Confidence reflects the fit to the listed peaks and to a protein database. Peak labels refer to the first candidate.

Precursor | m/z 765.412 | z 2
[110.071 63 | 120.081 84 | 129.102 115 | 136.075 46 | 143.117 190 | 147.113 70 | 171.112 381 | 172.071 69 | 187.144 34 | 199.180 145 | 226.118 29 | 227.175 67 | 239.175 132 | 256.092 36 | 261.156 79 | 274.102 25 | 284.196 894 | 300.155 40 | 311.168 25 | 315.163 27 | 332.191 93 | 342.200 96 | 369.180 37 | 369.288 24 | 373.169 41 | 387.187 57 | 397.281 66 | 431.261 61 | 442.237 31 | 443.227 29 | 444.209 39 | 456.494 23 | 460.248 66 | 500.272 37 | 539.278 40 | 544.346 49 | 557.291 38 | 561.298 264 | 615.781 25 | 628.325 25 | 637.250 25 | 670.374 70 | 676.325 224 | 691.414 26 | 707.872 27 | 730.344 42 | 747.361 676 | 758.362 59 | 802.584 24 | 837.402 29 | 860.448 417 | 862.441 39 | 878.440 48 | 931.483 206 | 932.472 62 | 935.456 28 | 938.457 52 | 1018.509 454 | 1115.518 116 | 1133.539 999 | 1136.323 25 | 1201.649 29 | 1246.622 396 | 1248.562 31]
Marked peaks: {"y1 +K": 147.113, "y2 +N": 261.156, "y3 +A": 332.191, "y4 +Q": 460.248, "y5 +T": 561.298, "y6 +D": 676.325, "y7 +A": 747.361, "y8 +I": 860.448, "y9 +A": 931.483, "y10 +S": 1018.509, "y11 +N(deam)": 1133.539, "y12 +I": 1246.622, "b2 +GL": 171.112, "b3 +L": 284.196, "b4 +I": 397.281, "b7 +N(deam)SA": 670.374, "y1-18": 129.102, "y3-17": 315.163, "y4-18": 442.237, "y4-17": 443.227, "y7-17": 730.344, "y11-18": 1115.518, "a2": 143.117, "a4": 369.288, "int LL-28": 199.180, "int LL": 227.175, "int N(deam)SA-18": 256.092, "int N(deam)SA": 274.102, "int IAD": 300.155, "int LIN(deam)": 342.200, "int IN(deam)SA": 387.187}
First choice: GLLIN(deam)SAIADTQANK [secure]
Modified residues: deamidation on N5
Formula: C65H112N18O24
Explained intensity: 82%
Bonds covered: 13 of 14
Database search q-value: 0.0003
Protein match: Tetratricopeptide repeat-containing protein (SAMN05444388_105333, A0A1M5PDG3)
Protein positions: 119-133
Organism: Flavobacterium johnsoniae
Measured neutral mass: 1528.809 Da
Residues the ladder does not order: G1-L2

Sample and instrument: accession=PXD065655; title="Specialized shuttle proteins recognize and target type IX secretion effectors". Sample from Flavobacterium johnsoniae. The protease used was trypsin. The instrument was Q Exactive Plus. Fragments with a clear isotope pattern were recalculated as singly charged ions.